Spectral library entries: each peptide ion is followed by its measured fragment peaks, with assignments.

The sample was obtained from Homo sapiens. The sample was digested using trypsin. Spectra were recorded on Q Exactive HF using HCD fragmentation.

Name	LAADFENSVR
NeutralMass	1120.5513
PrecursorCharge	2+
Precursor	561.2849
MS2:
(101.071 22)
(102.055 13) immonium E
(110.072 28)
(115.087 11) AA-CO internal
(120.081 78) immonium F
(129.102 100)
(130.086 24)
(136.076 48)
(143.082 10) AA internal
(143.118 15)
(147.113 39)
(157.134 72) a2
(159.092 16)
(171.113 15)
(175.119 39) y1
(185.129 72) b2
(185.165 10)
(187.144 11)
(201.124 12)
(216.133 9)
(233.165 22)
(234.146 19)
(235.107 9)
(272.172 13)
(299.172 21)
(357.250 9)
(381.212 14)
(475.265 19) y4
(553.791 10)
(604.307 23) y5
(682.363 10)
(751.374 43) y6
(859.468 12)
(860.477 25)
(866.399 37) y7
(908.477 11)
(937.439 84) y8
(995.505 28)
(1007.536 13)
(1008.475 38) y9
ID confidence: very high

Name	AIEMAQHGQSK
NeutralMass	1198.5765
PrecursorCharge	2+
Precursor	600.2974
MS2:
(104.053 19) immonium M
(110.071 13) immonium H
(129.102 53) y1-H2O
(130.086 15) y1-NH3
(136.076 15)
(138.054 8)
(147.113 36) y1
(157.134 100) a2
(175.119 25)
(185.128 52) b2
(217.091 14)
(217.118 9) y2-NH3
(218.150 34)
(234.144 18) y2
(251.100 9)
(303.295 8)
(314.170 24) b3
(331.197 32)
(349.190 18)
(350.192 19)
(364.134 18)
(365.136 26)
(372.219 9)
(382.138 11)
(383.145 15)
(389.251 30)
(419.224 15) y4
(437.219 13)
(454.180 13)
(499.227 15) y9-H2O++
(508.230 12) y9++
(535.718 16)
(556.285 20) y5
(582.277 27)
(584.292 9)
(755.380 30) y7
(886.415 26) y8
(887.403 10)
(997.431 9)
(1015.459 43) y9
ID confidence: very high

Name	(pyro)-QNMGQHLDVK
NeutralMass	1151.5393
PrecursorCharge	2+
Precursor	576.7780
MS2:
(101.071 10) immonium Q
(104.053 31) immonium M
(105.066 12)
(110.072 26) immonium H
(114.055 10)
(120.081 8)
(129.102 72) y1-H2O
(130.086 47) y1-NH3
(136.076 22)
(147.113 96) y1
(173.128 26)
(175.119 11)
(201.123 8)
(215.138 10)
(216.098 16)
(216.582 10)
(216.608 20)
(228.171 8) y2-H2O
(246.181 100) y2
(281.124 12)
(303.286 9)
(357.121 11) b3
(361.205 17) y3
(366.177 17) HLD internal
(390.234 9)
(414.144 10) b4
(474.290 10) y4
(551.257 9)
(568.266 8) precursor-NH3++
(611.351 23) y5
(624.338 19)
(651.264 9) a6
(679.259 21) b6
(723.401 10)
(792.347 10) b7
(796.429 16) y7
(890.346 13) b8-NH3
(907.370 58) b8
(938.477 9)
(951.439 11)
ID confidence: very high

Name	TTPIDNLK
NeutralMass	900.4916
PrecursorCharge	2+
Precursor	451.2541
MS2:
(102.055 4)
(110.072 12)
(112.076 3)
(112.087 4)
(115.087 3)
(116.071 4)
(120.081 14)
(129.102 36) y1-H2O
(130.087 22) y1-NH3
(136.076 17)
(143.118 4)
(147.113 10) y1
(157.098 6)
(158.092 11)
(169.134 4)
(171.149 9)
(173.129 4)
(175.120 100)
(183.149 7)
(187.144 8)
(197.129 3)
(201.123 7)
(203.102 8) b2
(215.139 4)
(249.160 22)
(272.170 3)
(277.154 12)
(321.156 25)
(338.181 5)
(350.205 18) y6++
(407.228 5)
(416.230 8)
(420.235 3)
(434.240 12)
(440.212 4)
(489.268 7) y4
(527.293 3)
(553.302 3)
(602.352 6) y5
(699.403 16) y6
ID confidence: very high